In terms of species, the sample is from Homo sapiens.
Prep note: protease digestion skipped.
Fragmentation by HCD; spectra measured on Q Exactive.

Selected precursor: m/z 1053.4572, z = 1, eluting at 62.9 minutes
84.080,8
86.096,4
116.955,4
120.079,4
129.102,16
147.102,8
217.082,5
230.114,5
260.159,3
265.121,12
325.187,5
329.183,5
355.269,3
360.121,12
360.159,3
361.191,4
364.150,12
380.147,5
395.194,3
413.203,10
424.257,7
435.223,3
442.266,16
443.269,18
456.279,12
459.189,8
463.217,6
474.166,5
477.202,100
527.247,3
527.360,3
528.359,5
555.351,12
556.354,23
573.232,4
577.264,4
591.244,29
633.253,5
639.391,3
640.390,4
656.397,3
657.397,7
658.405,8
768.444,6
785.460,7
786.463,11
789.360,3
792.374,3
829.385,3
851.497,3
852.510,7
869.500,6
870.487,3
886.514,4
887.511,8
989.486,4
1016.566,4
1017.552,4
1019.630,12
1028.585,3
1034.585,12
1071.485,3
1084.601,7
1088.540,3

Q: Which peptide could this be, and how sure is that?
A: SEFVNPDM[Oxidation]V - 99%

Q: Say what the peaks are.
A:
m/z 120.079: immonium F
m/z 217.082: b2
m/z 265.121: y2
m/z 360.121: internal PDM[Oxidation]
m/z 364.150: b3
m/z 380.147: y3
m/z 413.203: y4-64
m/z 435.223: a4
m/z 459.189: y4-18
m/z 463.217: b4
m/z 474.166: internal NPDM[Oxidation]
m/z 477.202: y4
m/z 527.247: y5-64
m/z 573.232: y5-18
m/z 577.264: b5
m/z 591.244: y5

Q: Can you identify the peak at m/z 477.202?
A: mz=477.202; ion=y4; description=the last 4 residues (PDMV), charge 1+

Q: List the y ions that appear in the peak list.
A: y2, y3, y4 and y5.

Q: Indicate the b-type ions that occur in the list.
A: b2, b3, b4 and b5.

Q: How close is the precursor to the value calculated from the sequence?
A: The m/z should be 1053.4557 in theory, so the error is +1.4 ppm.